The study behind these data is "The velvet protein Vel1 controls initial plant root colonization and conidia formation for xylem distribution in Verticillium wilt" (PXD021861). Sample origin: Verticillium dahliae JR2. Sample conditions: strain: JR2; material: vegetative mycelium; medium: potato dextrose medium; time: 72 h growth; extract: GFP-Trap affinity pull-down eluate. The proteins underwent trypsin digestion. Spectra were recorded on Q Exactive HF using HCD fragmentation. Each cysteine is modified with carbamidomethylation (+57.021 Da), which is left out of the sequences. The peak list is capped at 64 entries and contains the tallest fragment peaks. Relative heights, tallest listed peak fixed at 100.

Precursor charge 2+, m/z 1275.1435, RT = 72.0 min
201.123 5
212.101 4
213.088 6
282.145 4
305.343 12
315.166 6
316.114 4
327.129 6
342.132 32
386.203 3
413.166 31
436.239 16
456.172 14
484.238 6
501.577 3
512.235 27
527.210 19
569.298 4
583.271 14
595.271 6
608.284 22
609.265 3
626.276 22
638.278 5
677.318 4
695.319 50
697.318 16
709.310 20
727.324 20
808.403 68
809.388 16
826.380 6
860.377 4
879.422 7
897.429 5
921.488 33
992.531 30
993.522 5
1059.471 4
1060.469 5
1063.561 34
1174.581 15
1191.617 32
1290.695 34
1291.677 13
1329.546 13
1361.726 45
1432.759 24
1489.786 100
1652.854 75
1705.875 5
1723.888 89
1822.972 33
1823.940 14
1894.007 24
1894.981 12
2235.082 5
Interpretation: SINPDEAVAYGAAVQAAILSGDTTSK
Conf.: very strong, 99%
Formula: C109H177N29O41
Theoretical neutral mass: 2548.2657 Da
Error: +2.7 ppm
Share of listed intensity explained: 83%
Backbone bonds with an ion: 18 of 25
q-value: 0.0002
From protein: Hsp70-like protein (BJF96_g302, A0A2J8E5I6)
Position in protein: 363-388
Measured neutral mass: 2548.272 Da
Labelled peaks: 1489.786 y16, 1723.888 y18, 1652.854 y17, 808.403 y8, 695.319 y7, 1361.726 y14, 1290.695 y13, 1063.561 y11, 1822.972 y19, 921.488 y9, 342.132 int. PDE, 1191.617 y12, 413.166 int. PDEA, 992.531 y10, 512.235 int. PDEAV, 1432.759 y15, 1894.007 y20, 608.284 y6, 727.324 b7, 709.310 b7-H2O, 436.239 y4, 1174.581 y12-NH3, 456.172 int. NPDE, 583.271 int. PDEAVA, 879.422 b9-H2O, 315.166 b3, 213.088 int. PD, 327.129 int. NPD, 638.278 b6-H2O, 897.429 b9, 201.123 b2, 2235.082 y23, 1705.875 y18-H2O, 677.318 y7-H2O, 212.101 int. NP, 316.114 int. DEA